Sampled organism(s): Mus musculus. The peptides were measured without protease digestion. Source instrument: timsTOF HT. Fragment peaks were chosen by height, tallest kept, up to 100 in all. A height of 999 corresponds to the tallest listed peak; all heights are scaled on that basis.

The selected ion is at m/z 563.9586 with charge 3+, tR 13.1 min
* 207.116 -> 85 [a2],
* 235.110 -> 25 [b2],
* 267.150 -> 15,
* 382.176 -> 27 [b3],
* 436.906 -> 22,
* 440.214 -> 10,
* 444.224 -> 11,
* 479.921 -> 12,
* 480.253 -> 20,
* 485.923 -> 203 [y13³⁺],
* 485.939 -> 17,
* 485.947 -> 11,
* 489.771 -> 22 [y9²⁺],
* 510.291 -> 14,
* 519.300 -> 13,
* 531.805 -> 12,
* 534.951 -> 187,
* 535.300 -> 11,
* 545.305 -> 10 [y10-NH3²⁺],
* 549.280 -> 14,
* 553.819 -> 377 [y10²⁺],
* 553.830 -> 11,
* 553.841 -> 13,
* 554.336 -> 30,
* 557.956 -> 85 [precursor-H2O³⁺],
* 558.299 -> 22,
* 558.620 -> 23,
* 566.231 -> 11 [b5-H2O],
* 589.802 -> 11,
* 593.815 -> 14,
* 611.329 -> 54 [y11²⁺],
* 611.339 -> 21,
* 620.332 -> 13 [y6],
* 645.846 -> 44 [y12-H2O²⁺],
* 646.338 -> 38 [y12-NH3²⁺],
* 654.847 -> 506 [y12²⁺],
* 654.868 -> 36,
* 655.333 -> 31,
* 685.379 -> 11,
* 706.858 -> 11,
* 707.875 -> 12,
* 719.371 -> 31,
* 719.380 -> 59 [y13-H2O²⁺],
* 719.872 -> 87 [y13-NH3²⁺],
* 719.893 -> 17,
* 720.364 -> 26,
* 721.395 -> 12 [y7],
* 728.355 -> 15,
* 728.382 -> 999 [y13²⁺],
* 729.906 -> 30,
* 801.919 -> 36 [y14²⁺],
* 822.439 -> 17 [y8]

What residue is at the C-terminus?
Serine, S.

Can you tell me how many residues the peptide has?
15 residues.

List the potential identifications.
SFFSDKRTTTTRVGS (confidence 99%)